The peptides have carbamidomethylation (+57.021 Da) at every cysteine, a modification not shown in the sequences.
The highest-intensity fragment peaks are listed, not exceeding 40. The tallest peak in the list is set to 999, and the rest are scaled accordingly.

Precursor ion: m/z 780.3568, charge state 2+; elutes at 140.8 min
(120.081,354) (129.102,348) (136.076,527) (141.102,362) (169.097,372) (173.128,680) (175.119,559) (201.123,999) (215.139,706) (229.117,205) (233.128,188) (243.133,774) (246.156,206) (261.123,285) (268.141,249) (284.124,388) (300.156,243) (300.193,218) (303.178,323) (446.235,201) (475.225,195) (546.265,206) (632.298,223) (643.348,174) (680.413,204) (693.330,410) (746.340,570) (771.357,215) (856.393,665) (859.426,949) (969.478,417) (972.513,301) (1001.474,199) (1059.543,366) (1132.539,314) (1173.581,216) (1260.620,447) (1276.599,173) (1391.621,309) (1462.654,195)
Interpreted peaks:
m/z 175.119: y1
m/z 246.156: y2
m/z 303.178: y3
m/z 475.225: y5
m/z 546.265: y6
m/z 693.330: y7
m/z 856.393: y8
m/z 969.478: y9
m/z 1132.539: y10
m/z 1276.599: y12
m/z 1391.621: y13
m/z 1462.654: y14
m/z 169.097: b2
m/z 284.124: b3
m/z 141.102: a2
m/z 771.357: p-H2O^2
m/z 120.081: imm F
m/z 136.076: imm Y
Matches:
1) PADGSYLYFAGDGAR (0.99)
Mods: none; Molecular formula: C70H98N18O23; Theoretical neutral mass: 1558.7052 Da; Precursor error: -4.0 ppm; Intensity explained: 41%; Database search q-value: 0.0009; Neutral mass: 1558.699 Da

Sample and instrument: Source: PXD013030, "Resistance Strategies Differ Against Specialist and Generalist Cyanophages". The sample: organism: Synechococcus; treatment: cyanophage infection. Digestion protease: trypsin. Instrument: Q Exactive, HCD.